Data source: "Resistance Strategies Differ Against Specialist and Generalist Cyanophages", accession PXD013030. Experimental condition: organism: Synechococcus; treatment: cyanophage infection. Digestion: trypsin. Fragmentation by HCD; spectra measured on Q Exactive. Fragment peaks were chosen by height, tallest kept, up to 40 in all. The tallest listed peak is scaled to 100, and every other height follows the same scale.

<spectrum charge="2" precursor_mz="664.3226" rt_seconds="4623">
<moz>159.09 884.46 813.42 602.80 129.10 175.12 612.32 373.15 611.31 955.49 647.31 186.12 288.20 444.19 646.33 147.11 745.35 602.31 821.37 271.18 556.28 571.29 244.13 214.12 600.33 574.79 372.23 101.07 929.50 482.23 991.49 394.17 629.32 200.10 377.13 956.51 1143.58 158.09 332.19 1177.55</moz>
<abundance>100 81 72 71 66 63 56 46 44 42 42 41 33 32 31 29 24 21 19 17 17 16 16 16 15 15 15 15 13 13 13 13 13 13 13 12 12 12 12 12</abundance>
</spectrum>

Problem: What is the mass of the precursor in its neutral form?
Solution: The m/z less the proton mass (1.00728), all multiplied by 2, is 1326.631 Da.

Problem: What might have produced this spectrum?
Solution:
- ADWAAGSLSHGQK [99%]

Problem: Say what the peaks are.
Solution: 147.11 [y1]; 332.19 [y3]; 556.28 [y5]; 813.42 [y8]; 884.46 [y9]; 955.49 [y10]; 571.29 [y11^2]; 373.15 [b3]; 444.19 [b4]; 129.10 [y1-18]; 200.10 [internal AAG]; 101.07 [imm(Q)]; 159.09 [imm(W)]